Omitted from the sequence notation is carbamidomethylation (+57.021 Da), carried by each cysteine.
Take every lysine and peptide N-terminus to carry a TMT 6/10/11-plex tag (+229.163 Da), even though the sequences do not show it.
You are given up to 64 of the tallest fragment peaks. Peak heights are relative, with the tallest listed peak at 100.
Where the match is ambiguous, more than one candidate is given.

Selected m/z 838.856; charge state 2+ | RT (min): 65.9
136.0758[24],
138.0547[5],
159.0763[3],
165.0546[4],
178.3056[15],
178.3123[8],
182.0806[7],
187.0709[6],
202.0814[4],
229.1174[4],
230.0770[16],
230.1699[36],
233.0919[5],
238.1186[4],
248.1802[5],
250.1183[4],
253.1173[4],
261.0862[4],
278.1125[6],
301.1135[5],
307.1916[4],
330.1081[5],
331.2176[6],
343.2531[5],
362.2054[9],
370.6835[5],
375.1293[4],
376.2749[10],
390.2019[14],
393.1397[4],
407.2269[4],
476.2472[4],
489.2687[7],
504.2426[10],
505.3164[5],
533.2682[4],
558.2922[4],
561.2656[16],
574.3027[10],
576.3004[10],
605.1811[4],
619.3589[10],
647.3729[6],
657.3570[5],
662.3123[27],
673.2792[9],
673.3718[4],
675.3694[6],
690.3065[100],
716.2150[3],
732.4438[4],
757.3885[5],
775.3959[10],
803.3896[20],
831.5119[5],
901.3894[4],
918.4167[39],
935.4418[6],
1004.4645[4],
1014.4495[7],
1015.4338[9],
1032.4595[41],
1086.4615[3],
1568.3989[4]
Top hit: CNGEIDNYNDAY
Est. probability: 99%
Alternatives: none found
Modified residues: only the fixed ones
Molecular formula: C67[13C]4H102N17[15N]O27S
Calculated monoisotopic mass: 1675.6987 Da
Share of listed intensity explained: 70%
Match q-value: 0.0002
Measured neutral mass: 1675.697 Da
Specificity: one end was not made by the enzyme
Fragment matches:
690.3065,b4
1032.4595,b7
918.4167,b6
230.1699,cleaved tag
662.3123,a4
136.0758,Imm-Y
803.3896,b5
561.2656,b3
230.0770,internal DN
390.2019,b1
504.2426,b2
775.3959,a5
1015.4338,b7-NH3
673.2792,b4-NH3
362.2054,a1
182.0806,y1
1014.4495,b7-H2O
278.1125,internal NY
187.0709,internal GE
301.1135,internal NGE
476.2472,a2
229.1174,internal ID
901.3894,b6-NH3
533.2682,a3
393.1397,internal DNY
1004.4645,a7
250.1183,internal NY-CO
253.1173,y2
202.0814,internal DN-CO
159.0763,internal GE-CO

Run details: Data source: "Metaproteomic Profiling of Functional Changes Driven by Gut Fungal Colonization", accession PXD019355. The analysed material came from Mus musculus. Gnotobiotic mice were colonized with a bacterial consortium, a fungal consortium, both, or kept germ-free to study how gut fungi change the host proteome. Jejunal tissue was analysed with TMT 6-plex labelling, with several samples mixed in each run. Conditions of this sample: material: jejunal tissue. The proteins were cleaved with trypsin. For these measurements the instrument was Orbitrap Fusion Lumos and fragmentation was done by HCD.